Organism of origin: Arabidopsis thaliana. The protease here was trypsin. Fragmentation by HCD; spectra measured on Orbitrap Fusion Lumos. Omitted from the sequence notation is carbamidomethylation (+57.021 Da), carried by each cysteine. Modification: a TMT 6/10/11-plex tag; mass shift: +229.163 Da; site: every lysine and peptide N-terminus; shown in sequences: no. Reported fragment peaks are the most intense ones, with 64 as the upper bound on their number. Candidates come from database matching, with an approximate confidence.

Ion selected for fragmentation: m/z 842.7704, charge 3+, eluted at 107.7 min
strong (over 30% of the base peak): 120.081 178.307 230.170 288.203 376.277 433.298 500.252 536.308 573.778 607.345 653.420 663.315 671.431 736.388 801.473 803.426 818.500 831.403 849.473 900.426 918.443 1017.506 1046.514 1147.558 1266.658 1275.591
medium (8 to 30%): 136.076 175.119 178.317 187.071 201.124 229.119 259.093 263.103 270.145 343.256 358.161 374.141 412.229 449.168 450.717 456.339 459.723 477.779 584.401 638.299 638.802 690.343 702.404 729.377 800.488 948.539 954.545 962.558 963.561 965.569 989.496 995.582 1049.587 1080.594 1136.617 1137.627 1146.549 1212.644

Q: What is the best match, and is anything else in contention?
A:
1. LLGASFFDADLTGADLSEADLR [confident]

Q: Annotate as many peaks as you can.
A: [(120.081, "imm(F)"), (175.119, "y1"), (187.071, "internal-DA"), (201.124, "internal-LS"), (229.119, "internal-DL"), (230.170, "whole tag"), (263.103, "internal-FD"), (288.203, "y2"), (343.256, "b1"), (449.168, "internal-FDAD"), (456.339, "b2"), (584.401, "b4"), (653.420, "b5-H2O"), (671.431, "b5"), (690.343, "y6"), (800.488, "b6-H2O"), (803.426, "y7"), (818.500, "b6"), (965.569, "b7"), (989.496, "y9"), (1046.514, "y10"), (1080.594, "b8"), (1147.558, "y11"), (1266.658, "b10")]
Probably mixed in: WCSPASVEELSSLLEACK, charge 3, m/z 842.10; its peaks: y1 376.277, y2 536.308, y3 607.345, b3 663.315, y4 736.388, b5 831.403, y5 849.473, y6 962.558, b7 1017.506, y7 1049.587, y8 1136.617, b8 1146.549, b9 1275.591